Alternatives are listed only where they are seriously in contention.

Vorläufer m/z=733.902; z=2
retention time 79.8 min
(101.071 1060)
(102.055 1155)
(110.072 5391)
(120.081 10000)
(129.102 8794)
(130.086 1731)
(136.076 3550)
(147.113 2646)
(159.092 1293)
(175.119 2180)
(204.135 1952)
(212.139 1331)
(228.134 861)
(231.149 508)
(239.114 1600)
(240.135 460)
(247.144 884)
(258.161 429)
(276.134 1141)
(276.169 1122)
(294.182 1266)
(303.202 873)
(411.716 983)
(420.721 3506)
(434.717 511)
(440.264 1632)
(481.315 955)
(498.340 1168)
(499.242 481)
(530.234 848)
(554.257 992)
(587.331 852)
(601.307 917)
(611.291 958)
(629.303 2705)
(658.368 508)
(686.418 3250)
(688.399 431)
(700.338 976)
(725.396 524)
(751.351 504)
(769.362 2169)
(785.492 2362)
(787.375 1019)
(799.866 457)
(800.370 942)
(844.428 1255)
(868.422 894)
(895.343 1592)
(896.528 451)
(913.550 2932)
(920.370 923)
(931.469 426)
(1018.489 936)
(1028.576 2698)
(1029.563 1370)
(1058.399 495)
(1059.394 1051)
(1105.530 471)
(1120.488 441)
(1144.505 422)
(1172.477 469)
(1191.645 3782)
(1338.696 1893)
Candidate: KFYN(deam)QVSTPLLR
Chance of being right: 0.99
Mods: deamidation on N4; Theoretical neutral mass: 1465.7929 Da; Backbone bonds with an ion: 9 of 11; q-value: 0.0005; Neutral mass: 1465.789 Da
Explained peaks:
(101.071 1060) = immonium Q
(102.055 1155) = ?
(110.072 5391) = ?
(120.081 10000) = immonium F
(129.102 8794) = ?
(130.086 1731) = ?
(136.076 3550) = immonium Y
(147.113 2646) = ?
(159.092 1293) = ?
(175.119 2180) = y(1)
(204.135 1952) = ?
(212.139 1331) = ?
(228.134 861) = ?
(231.149 508) = ?
(239.114 1600) = ?
(240.135 460) = ?
(247.144 884) = ?
(258.161 429) = b(2)-H2O
(276.134 1141) = ?
(276.169 1122) = b(2)
(294.182 1266) = ?
(303.202 873) = ?
(411.716 983) = ?
(420.721 3506) = ?
(434.717 511) = b(7)^2
(440.264 1632) = ?
(481.315 955) = y(4)-NH3
(498.340 1168) = y(4)
(499.242 481) = ?
(530.234 848) = ?
(554.257 992) = b(4)
(587.331 852) = ?
(601.307 917) = ?
(611.291 958) = ?
(629.303 2705) = ?
(658.368 508) = ?
(686.418 3250) = y(6)
(688.399 431) = ?
(700.338 976) = ?
(725.396 524) = precursor-NH3^2
(751.351 504) = ?
(769.362 2169) = ?
(785.492 2362) = y(7)
(787.375 1019) = ?
(799.866 457) = ?
(800.370 942) = ?
(844.428 1255) = ?
(868.422 894) = b(7)
(895.343 1592) = ?
(896.528 451) = y(8)-NH3
(913.550 2932) = y(8)
(920.370 923) = ?
(931.469 426) = ?
(1018.489 936) = ?
(1028.576 2698) = y(9)
(1029.563 1370) = ?
(1058.399 495) = ?
(1059.394 1051) = ?
(1105.530 471) = ?
(1120.488 441) = ?
(1144.505 422) = ?
(1172.477 469) = ?
(1191.645 3782) = y(10)
(1338.696 1893) = y(11)

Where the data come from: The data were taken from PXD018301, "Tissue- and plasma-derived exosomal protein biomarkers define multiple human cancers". Species in the dataset: Homo sapiens and Mus musculus. Sample conditions: material: exosomes from cell culture supernatant; extract: sequential ultracentrifugation, tryptic digest. Protease used: trypsin. MS2 fragmentation method: HCD.